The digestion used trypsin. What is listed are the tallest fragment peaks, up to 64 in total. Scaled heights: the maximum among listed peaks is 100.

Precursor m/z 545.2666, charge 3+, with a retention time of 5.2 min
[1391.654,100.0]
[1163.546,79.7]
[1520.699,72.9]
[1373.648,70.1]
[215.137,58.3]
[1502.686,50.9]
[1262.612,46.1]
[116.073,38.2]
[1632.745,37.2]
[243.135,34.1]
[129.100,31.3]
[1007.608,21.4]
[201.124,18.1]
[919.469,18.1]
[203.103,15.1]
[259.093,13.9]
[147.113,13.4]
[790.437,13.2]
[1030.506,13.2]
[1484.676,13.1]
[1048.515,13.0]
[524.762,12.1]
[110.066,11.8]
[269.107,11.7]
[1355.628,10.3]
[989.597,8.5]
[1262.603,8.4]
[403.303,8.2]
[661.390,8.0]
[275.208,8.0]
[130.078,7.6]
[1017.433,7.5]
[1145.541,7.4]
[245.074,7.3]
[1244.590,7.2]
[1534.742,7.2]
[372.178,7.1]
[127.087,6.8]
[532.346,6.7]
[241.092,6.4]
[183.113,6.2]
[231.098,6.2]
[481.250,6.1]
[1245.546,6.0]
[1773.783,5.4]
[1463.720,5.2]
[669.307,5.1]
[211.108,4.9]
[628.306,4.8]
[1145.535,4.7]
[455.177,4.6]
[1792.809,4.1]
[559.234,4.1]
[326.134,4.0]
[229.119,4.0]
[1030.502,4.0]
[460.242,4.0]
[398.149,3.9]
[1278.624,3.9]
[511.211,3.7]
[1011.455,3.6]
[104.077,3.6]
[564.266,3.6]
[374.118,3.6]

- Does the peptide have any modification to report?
  No, there is none to report.

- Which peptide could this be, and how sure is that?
  LEEVDEEEEEKKK, 99%

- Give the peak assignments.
  1391.65 -> y11, 1163.55 -> y9, 1520.70 -> y12, 1373.65 -> y11-H2O, 215.14 -> a2, 1502.69 -> y12-H2O, 1262.61 -> y10, 243.14 -> b2, 201.12 -> internal EV-CO, 919.47 -> y7, 259.09 -> internal EE, 147.11 -> y1, 790.44 -> y6, 1030.51 -> y8-H2O, 1048.52 -> y8, 524.76 -> y8(2+), 403.30 -> y3, 661.39 -> y5, 275.21 -> y2, 1244.59 -> y10-H2O, 372.18 -> b3, 532.35 -> y4, 231.10 -> internal EE-CO, 211.11 -> internal EV-H2O, 1145.54 -> y9-H2O, 229.12 -> internal EV, 460.24 -> y7(2+), 374.12 -> internal DEE

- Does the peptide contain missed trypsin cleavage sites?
  It contains 2, located after K11 and K12.

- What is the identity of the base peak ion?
  At m/z 1391.654: y11, corresponding to the last 11 residues (EVDEEEEEKKK), charge 1+.

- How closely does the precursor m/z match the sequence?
  We calculate m/z 545.2650, so the error is +3.0 ppm.

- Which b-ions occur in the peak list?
  b2 and b3.